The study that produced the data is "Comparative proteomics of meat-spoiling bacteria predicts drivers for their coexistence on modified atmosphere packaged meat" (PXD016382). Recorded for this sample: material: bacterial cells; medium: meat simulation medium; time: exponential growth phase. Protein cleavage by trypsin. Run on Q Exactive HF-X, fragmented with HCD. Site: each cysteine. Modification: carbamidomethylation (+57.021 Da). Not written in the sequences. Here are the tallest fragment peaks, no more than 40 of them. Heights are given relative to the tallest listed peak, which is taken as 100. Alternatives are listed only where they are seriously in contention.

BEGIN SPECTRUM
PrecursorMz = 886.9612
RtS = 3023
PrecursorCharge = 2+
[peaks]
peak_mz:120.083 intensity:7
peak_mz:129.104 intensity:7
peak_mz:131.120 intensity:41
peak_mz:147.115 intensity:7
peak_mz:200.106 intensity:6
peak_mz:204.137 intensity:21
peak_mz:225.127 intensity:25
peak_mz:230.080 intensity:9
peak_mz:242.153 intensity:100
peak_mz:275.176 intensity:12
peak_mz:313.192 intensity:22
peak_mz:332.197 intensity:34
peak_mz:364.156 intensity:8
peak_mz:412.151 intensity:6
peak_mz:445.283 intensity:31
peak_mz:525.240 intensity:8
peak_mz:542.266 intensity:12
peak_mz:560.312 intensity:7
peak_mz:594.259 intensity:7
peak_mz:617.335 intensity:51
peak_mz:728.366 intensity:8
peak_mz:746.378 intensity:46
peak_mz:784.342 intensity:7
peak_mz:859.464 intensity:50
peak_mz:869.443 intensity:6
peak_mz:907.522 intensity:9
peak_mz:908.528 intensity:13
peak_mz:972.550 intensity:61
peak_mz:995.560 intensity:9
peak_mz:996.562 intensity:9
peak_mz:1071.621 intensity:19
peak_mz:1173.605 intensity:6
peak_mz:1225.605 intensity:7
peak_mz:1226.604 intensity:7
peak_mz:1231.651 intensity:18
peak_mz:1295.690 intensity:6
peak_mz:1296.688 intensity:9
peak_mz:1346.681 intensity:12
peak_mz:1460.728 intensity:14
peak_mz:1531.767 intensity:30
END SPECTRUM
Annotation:
ion	m/z
y1+	147.115
y2+	204.137
y3+	275.176
y4+	332.197
y5+	445.283
y6+	560.312
y7+	617.335
y8+	746.378
y9+	859.464
y10+	972.550
y11+	1071.621
y12+	1231.651
y13+	1346.681
y14+	1460.728
y15+	1531.767
b2+	242.153
b3+	313.192
b5+	542.266
y1-H2O+	129.104
y8-H2O+	728.366
b2-NH3+	225.127
b5-NH3+	525.240
b7-NH3+	784.342
int. QA	200.106
int. ND	230.080
Ranking:
1) LQANDCVLLEGDLGAGK (confidence 99%)
Modifications: only the fixed ones
Chemical formula: C74H125N21O27S
Precursor error: +17.1 ppm
Intensity explained: 80%
Bond coverage: 15 of 16
Protein match: tRNA threonylcarbamoyladenosine biosynthesis protein TsaE (tsaE, A0A1D2K4Q0)
Organism: Brochothrix thermosphacta
Precursor neutral mass: 1771.908 Da
Order not fixed by the main ion series: L1-Q2